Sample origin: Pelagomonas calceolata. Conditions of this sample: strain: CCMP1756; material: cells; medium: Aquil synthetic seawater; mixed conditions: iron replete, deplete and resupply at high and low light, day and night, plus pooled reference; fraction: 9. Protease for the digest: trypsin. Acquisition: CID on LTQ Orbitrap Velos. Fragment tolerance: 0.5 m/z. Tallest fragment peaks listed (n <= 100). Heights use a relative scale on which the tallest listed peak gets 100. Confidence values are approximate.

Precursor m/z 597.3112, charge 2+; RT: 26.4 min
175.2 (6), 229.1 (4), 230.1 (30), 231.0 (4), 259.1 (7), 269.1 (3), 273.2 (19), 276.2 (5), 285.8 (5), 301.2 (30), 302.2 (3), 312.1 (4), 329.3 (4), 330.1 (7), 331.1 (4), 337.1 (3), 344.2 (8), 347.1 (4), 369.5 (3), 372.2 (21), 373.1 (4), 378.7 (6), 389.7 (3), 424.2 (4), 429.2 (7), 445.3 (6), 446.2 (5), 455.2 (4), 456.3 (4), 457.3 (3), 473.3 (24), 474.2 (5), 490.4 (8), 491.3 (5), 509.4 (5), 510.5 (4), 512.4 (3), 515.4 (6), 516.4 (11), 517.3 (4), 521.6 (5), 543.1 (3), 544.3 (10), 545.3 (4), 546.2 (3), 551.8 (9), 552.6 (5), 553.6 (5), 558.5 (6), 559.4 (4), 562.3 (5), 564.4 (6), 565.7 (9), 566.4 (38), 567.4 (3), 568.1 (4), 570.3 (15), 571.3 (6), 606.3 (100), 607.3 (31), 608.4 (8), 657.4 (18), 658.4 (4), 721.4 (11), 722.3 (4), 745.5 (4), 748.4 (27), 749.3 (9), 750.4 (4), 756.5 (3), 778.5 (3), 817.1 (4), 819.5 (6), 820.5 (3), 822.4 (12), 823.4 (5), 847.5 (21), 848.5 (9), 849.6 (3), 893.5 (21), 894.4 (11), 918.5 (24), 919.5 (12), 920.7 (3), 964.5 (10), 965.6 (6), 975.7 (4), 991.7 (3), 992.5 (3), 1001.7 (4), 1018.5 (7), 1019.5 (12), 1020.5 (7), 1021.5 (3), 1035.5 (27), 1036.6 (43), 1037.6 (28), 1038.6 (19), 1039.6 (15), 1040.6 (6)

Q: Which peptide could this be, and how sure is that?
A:
* (tmt)-AATDC(cam)VATR: very high

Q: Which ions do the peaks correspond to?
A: 175.2 = y1 | 273.2 = a1 | 276.2 = y2 | 301.2 = b1 | 344.2 = a2 | 372.2 = b2 | 373.1 = b2+i | 429.2 = y4-NH3 | 445.3 = a3 | 455.2 = b3-H2O | 473.3 = b3 | 474.2 = b3+i | 570.3 = b4-H2O | 571.3 = b4-H2O+i | 606.3 = y5 | 607.3 = y5+i | 721.4 = y6 | 722.3 = y6+i | 748.4 = b5 | 749.3 = b5+i | 819.5 = a6 | 822.4 = y7 | 823.4 = y7+i | 847.5 = b6 | 848.5 = b6+i | 893.5 = y8 | 894.4 = y8+i | 918.5 = b7 | 919.5 = b7+i | 1019.5 = b8 | 1020.5 = b8+i

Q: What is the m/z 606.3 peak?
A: The signal at m/z 606.3 corresponds to y5, namely the last 5 residues (CVATR), charge 1+.

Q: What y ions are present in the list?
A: y1, y2, y5, y6, y7 and y8.